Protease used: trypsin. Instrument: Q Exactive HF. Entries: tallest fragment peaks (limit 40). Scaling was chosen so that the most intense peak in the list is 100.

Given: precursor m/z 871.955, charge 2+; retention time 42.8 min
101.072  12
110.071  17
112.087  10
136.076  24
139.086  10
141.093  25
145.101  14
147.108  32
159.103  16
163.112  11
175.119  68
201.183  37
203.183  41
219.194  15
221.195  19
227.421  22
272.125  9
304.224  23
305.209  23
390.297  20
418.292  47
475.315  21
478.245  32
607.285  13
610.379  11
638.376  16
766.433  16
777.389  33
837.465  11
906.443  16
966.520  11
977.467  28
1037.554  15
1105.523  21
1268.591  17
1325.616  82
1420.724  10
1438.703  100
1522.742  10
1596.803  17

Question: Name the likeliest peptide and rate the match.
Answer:
  (itraq8)-LGYQAEAVETMAR, probability 0.99

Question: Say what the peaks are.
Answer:
mz,ion
101.07,immonium Q
112.09,immonium R-17
136.08,immonium Y
175.12,y1
272.13,internal-AEA
305.21,tag ion
390.30,a1
418.29,b1
475.32,b2
478.25,y4
607.29,y5
610.38,a3
638.38,b3
766.43,b4
777.39,y7
837.47,b5
906.44,y8
966.52,b6
977.47,y9
1037.55,b7
1105.52,y10
1268.59,y11
1325.62,y12

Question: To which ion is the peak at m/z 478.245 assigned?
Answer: m/z 478.245 is y4: the last 4 residues (TMAR), charge 1+.

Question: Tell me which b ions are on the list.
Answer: b1, b2, b3, b4, b5, b6 and b7.